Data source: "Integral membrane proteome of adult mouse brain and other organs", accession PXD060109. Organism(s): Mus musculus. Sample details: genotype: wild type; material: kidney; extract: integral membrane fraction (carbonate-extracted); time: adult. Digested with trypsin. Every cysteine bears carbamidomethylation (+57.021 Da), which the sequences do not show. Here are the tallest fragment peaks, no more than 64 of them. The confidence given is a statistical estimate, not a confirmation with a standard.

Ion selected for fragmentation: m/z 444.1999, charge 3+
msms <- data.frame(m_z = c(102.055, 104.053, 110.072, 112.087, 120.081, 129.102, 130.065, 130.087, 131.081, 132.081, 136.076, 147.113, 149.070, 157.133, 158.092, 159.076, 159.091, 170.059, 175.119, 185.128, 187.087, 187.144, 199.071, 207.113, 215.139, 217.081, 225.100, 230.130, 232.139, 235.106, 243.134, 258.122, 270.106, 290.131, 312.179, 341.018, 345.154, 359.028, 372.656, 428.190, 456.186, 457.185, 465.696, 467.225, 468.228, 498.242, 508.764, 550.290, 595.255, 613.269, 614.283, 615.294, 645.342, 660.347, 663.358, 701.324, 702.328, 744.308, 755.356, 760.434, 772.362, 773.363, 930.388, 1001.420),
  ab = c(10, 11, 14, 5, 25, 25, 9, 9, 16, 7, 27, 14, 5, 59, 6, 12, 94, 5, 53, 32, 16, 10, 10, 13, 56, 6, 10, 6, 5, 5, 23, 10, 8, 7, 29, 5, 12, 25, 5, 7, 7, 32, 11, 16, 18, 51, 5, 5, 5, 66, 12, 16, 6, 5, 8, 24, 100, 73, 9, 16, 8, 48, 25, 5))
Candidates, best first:
* IESAWMN[Deamidated]GEHR - confident, 99%
Mods: deamidation on N7 | Molecular formula: C56H83N17O19S | Monoisotopic mass: 1329.5772 Da | Mass error: +0.5 ppm | Cleavages seen: 8 of 10 | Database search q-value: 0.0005 | From protein: Low-density lipoprotein receptor-related protein 2 (Lrp2, A2ARV4) | Residues whose order the peaks leave open: I1-E2, G8-E9
Peak annotations: imm E = 102.055, imm M = 104.053, imm H = 110.072, imm R-NH3 = 112.087, int(SA-CO) = 131.081, y1-NH3 = 158.092, int(SA) = 159.076, imm W = 159.091, y1 = 175.119, int(ES-H2O) = 199.071, a2 = 215.139, int(ES) = 217.081, int(AW-CO) = 230.130, b2 = 243.134, int(AW) = 258.122, y2 = 312.179, int(SAW) = 345.154, y6 2+ = 372.656, y7-NH3 2+ = 457.185, y7 2+ = 465.696, y4 = 498.242, y5-H2O = 595.255, y5 = 613.269, y6 = 744.308, y7 = 930.388, y8 = 1001.420